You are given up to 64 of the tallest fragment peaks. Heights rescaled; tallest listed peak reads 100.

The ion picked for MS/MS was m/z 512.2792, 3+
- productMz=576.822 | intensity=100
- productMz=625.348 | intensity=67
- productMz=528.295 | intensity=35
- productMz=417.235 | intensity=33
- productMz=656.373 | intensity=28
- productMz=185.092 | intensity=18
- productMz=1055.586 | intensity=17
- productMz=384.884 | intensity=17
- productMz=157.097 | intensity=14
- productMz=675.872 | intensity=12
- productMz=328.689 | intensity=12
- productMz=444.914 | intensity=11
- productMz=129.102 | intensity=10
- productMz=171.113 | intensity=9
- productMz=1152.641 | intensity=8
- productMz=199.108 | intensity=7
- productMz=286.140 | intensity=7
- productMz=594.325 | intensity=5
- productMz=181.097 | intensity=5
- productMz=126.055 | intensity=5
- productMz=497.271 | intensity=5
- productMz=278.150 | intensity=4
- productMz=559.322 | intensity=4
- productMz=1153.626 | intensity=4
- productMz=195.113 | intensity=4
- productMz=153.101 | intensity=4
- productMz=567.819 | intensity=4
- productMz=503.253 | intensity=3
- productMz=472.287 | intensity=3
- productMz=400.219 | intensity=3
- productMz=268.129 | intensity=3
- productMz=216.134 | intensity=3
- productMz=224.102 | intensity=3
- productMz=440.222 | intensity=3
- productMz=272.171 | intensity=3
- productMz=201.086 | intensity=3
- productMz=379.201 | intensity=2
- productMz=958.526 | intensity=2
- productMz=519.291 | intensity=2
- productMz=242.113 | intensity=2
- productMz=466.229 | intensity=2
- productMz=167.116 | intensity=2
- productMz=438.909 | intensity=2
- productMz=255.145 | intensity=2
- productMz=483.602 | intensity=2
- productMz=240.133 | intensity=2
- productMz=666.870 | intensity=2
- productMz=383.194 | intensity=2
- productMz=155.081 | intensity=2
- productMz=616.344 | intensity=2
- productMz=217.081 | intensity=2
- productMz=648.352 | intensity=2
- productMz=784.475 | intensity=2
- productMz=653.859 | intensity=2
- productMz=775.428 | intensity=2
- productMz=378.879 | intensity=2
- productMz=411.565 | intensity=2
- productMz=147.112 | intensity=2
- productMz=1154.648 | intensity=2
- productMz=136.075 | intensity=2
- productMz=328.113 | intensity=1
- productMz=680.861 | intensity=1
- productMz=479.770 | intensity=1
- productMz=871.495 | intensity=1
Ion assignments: 272.171: y2, 472.287: y4, 559.322: y5, 656.373: y6, 328.689: y6 2+, 784.475: y7, 871.495: y8, 958.526: y9, 479.770: y9 2+, 1055.586: y10, 528.295: y10 2+, 1152.641: y11, 576.822: y11 2+, 625.348: y12 2+, 417.235: y12 3+, 675.872: y13 2+, 185.092: b2, 286.140: b3, 383.194: b4, 680.861: b14 2+, 255.145: y2-NH3, 519.291: y10-H2O 2+, 567.819: y11-H2O 2+, 616.344: y12-H2O 2+, 666.870: y13-H2O 2+, 268.129: b3-H2O, 157.097: a2, 167.116: internal PP-CO, 171.113: internal PT-CO, 181.097: internal PT-H2O, 195.113: internal PP, 199.108: internal PT, 216.134: internal SK, 400.219: internal PSSK, 466.229: internal PPPSS, 497.271: internal PPSSK, 594.325: internal PPPSSK
Top candidate: SPTPPPSSKPSSIPR (confidence 0.99)
Mods: none
Elemental formula: C67H111N19O22
Matched intensity: 82%
Backbone bonds with an ion: 12 of 14
Observed mass: 1533.816 Da
Order not shown by the fragments: S1-P2, S12-I13

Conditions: Experimental condition: run type: standard. Fragmentation | HCD. Source: synthetic peptides.